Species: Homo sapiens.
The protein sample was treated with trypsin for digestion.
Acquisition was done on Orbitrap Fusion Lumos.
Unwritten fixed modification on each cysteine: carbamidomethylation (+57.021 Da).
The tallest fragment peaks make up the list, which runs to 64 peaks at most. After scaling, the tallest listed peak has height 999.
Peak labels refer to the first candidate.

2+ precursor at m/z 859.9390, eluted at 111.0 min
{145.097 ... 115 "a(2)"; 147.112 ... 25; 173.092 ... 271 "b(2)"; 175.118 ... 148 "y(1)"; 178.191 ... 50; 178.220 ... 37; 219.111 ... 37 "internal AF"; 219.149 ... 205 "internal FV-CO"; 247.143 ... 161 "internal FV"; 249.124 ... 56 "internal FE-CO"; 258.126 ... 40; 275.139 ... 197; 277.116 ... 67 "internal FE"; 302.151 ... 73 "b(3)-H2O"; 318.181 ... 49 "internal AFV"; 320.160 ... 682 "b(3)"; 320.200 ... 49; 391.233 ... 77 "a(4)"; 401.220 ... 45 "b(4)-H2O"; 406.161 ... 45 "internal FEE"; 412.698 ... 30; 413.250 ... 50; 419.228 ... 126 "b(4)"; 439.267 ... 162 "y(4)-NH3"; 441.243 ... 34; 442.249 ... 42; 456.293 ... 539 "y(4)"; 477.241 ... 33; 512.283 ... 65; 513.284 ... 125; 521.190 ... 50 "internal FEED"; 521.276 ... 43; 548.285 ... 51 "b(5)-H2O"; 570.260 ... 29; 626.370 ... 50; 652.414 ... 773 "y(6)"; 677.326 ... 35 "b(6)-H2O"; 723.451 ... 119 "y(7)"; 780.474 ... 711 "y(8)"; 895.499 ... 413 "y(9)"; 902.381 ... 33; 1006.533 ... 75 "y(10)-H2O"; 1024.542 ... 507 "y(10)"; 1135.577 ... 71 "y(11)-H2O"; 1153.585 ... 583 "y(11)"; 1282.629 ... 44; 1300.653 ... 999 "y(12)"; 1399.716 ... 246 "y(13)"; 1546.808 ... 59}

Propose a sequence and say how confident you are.
* TAFVFEEDGAPVPALR [secure, 99%]

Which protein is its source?
Beta-adducin (ADD2, P35612), residues 405 to 420.

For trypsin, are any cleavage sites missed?
None.

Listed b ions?
b2, b3 and b4.